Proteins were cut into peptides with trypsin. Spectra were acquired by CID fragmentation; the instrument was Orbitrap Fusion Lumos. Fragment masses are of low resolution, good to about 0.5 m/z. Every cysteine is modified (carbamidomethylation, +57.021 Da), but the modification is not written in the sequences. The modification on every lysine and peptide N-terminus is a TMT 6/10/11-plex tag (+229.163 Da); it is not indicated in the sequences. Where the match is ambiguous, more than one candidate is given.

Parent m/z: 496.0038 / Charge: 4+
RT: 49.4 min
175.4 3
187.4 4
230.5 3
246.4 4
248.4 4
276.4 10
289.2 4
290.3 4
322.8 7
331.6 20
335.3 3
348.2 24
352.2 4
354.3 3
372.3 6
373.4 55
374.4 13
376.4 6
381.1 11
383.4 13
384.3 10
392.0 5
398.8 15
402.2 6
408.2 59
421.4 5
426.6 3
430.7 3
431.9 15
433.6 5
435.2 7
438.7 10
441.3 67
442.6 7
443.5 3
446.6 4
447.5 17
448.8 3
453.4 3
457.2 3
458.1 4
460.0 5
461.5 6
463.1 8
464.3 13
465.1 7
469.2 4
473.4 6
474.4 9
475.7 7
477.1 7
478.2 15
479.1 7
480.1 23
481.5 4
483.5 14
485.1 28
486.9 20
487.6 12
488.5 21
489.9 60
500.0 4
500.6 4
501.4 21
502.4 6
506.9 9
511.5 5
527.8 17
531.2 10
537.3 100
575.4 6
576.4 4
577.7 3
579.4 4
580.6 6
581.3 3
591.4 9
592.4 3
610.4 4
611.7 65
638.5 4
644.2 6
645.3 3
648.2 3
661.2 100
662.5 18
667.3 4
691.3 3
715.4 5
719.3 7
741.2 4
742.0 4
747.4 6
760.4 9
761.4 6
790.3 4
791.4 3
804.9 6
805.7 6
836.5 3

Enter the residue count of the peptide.
The peptide is 15 residues long.

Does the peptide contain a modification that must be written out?
No, none to report.

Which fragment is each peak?
661.2 y5+; 611.7 b9++; 373.4 y3+; 501.4 y4+; 447.5 b6++; 374.4 y3+ isotope; 276.4 y2+; 760.4 y6+; 502.4 y4+ isotope; 581.3 b3+

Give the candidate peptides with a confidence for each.
LHTQPSCPAVCQPTR (99%)

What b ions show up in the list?
b3, b6 and b9.

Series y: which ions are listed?
y2, y3, y4, y5 and y6.